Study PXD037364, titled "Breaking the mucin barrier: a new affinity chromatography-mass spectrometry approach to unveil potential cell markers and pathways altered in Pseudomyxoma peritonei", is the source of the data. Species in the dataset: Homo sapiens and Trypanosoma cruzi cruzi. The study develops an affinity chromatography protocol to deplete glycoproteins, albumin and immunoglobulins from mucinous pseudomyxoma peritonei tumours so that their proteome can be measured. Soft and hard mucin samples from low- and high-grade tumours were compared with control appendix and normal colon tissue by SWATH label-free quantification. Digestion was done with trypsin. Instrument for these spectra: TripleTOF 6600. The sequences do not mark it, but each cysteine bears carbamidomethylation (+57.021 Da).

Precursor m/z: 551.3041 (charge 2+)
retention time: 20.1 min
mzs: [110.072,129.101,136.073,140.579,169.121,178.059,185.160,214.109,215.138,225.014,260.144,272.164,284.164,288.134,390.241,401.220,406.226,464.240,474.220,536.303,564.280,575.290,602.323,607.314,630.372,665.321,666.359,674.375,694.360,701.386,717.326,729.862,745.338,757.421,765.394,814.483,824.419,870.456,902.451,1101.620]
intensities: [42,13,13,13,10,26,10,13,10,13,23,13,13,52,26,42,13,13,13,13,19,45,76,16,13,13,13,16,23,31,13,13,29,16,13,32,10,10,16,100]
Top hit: TWLVPDSRK [0.95]
PTMs: none
Chemical formula: C50H80N14O14
Mass error: -3.8 ppm
Intensity explained: 35%
Bonds covered: 4 of 8
Order not shown by the fragments: T1-W2, P5-D6, S7-K9
Marked peaks: y(5) (602.32); b(2) (288.13); b(3) (401.22); y(7) (814.48); y(6) (701.39); y(3) (390.24); a(2) (260.14); b(6)-H2O (694.36); y(1)-H2O (129.10)